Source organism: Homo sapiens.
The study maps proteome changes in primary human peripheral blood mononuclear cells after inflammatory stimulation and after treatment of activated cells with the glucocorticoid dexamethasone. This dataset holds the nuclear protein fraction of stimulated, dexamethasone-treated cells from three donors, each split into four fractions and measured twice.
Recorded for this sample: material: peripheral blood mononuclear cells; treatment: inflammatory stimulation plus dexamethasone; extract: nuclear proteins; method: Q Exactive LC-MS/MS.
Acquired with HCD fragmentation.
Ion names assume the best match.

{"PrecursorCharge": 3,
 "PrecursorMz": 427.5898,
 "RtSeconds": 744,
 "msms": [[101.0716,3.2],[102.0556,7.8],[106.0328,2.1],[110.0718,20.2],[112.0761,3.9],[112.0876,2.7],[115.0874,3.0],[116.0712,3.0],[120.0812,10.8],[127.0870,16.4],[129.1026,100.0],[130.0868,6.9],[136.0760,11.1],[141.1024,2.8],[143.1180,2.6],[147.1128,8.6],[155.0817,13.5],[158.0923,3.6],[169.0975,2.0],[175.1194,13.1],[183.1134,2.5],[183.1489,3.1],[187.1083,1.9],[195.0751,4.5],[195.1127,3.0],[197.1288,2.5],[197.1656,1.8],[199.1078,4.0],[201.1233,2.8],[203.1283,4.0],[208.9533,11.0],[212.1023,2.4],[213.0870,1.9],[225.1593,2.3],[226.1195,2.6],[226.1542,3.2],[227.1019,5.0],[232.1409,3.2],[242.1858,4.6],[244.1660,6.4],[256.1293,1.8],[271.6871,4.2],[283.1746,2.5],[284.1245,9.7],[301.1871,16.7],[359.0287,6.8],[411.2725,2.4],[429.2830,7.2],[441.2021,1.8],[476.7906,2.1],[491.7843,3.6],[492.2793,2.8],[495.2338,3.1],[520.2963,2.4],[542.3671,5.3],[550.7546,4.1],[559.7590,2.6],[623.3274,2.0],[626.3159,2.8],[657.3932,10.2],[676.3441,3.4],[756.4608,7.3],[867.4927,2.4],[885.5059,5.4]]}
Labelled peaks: 147.1128 [y(1) +K], 244.1660 [y(2) +P], 301.1871 [y(3) +G], 429.2830 [y(4) +K], 542.3671 [y(5) +I], 271.6871 [y(5)^2], 657.3932 [y(6) +D], 756.4608 [y(7) +V], 885.5059 [y(8) +Q(+0.98)], 491.7843 [y(9)^2 +P], 520.2963 [y(10)^2 +G], 242.1858 [b(2) +LK], 129.1026 [y(1)-H2O], 130.0868 [y(1)-NH3], 226.1542 [y(2)-H2O], 283.1746 [y(3)-H2O], 411.2725 [y(4)-H2O], 867.4927 [y(8)-H2O], 225.1593 [b(2)-NH3], 141.1024 [b(3)-H2O^2], 284.1245 [internal GPQ(+0.98)], 441.2021 [internal PQ(+0.98)VD]
Top hit: LKGPQ(+0.98)VDIKGPK
P(correct): 0.99
Mods: deamidation on Q5; Theoretical neutral mass: 1279.7500 Da; Cleavages seen: 10 of 11; From protein: Protein AHNAK2 (AHNAK2, Q8IVF2); Measured neutral mass: 1279.748 Da